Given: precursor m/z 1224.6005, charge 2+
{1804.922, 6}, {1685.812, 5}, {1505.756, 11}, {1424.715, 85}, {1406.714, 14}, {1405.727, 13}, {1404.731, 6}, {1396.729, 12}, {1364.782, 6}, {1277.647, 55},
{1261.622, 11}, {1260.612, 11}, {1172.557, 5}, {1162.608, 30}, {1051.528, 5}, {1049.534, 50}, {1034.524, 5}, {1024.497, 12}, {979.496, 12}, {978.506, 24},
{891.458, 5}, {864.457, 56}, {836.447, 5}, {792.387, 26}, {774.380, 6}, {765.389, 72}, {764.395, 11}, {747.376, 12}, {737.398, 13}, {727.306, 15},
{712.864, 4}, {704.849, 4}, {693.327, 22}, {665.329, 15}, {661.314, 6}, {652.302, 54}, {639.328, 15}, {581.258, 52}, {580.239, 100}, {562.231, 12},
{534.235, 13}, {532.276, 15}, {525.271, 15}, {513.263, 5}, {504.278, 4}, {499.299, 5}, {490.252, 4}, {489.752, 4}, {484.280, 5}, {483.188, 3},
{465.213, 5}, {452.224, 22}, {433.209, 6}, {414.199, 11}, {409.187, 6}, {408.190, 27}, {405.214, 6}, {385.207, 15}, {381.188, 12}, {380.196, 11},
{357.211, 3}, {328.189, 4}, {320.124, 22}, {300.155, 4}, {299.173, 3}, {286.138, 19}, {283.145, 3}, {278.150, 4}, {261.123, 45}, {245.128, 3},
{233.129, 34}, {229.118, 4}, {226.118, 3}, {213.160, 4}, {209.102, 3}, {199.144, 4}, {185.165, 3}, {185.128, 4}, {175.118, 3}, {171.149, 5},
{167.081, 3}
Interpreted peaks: 1024.497 [y9], 381.188 [b4], 452.224 [b5], 652.302 [b7], 765.389 [b8], 864.457 [b9], 978.506 [b10], 1049.534 [b11], 525.271 [b11++], 1162.608 [b12], 1277.647 [b13], 639.328 [b13++], 1424.715 [b14], 712.864 [b14++], 226.118 [b3-H2O], 747.376 [b8-H2O], 1260.612 [b13-NH3], 1406.714 [b14-H2O], 1396.729 [a14], 171.149 [internal VV-CO], 185.128 [internal AI], 185.165 [internal IV-CO], 199.144 [internal VV], 209.102 [internal HA], 213.160 [internal IV], 229.118 [internal LD], 233.129 [internal PY-CO], 245.128 [internal FP], 261.123 [internal PY], 286.138 [internal GDL], 299.173 [internal NAL], 300.155 [internal ALD], 320.124 [internal FGD], 328.189 [internal DLV], 385.207 [internal AEAI], 408.190 [internal FPY], 414.199 [internal NALD], 433.209 [internal FGDL], 465.213 [internal PYFG], 483.188 [internal YFGD], 580.239 [internal PYFGD], 693.327 [internal PYFGDL], 1261.622 [b13-NH3 M+1]
Proposed sequence: SGVHAEAIVNALDFPYFGDLVVD [probable, 90%]
Modified residues: none | Calculated monoisotopic mass: 2447.2009 Da | Mass error: -5.9 ppm | Intensity explained: 73% | Bonds covered: 10 of 22 | Species: Ruegeria pomeroyi | Order taken from the database: S1-H4, E6-A7, P15-D23

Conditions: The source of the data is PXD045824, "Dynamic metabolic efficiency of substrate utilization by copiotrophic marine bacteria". Species listed for the study: Alteromonas macleodii and Ruegeria pomeroyi DSS-3. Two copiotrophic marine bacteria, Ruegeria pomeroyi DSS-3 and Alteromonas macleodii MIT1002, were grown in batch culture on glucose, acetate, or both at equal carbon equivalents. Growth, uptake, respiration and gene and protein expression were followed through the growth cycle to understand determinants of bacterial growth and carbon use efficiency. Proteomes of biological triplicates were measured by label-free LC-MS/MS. Sample conditions: strain: DSS-3; material: cells; medium: acetate. Digested with trypsin. Spectra were acquired on Orbitrap Fusion.